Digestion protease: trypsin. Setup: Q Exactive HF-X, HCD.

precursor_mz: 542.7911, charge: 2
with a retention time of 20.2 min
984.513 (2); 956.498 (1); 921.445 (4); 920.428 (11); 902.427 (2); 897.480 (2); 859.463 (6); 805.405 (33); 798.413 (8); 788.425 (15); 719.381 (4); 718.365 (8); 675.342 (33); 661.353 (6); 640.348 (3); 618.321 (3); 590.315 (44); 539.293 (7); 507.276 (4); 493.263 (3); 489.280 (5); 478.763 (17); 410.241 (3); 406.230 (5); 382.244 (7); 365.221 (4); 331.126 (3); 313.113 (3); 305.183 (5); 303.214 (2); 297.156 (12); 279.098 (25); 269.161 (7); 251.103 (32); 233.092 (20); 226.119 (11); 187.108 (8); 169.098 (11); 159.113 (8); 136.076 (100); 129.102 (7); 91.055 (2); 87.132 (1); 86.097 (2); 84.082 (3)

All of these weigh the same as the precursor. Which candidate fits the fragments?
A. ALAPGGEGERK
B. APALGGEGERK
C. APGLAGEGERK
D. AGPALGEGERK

D, peptide AGPALGEGERK. Ion types: b and y; matched: 6 for A, 7 for B, 9 for C and 11 for D.

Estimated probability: 99%
Explained peaks: y2 at 303.21 | y4 at 489.28 | y5 at 618.32 | y6 at 675.34 | y7 at 788.43 | y8 at 859.46 | y9++ at 478.76 | y10++ at 507.28 | b3 at 226.12 | b4 at 297.16 | b5 at 410.24 | y1-H2O at 129.10 | b10-NH3 at 921.45 | a4 at 269.16 | a5 at 382.24 | K-NH3 immonium at 84.08 | L/I immonium at 86.10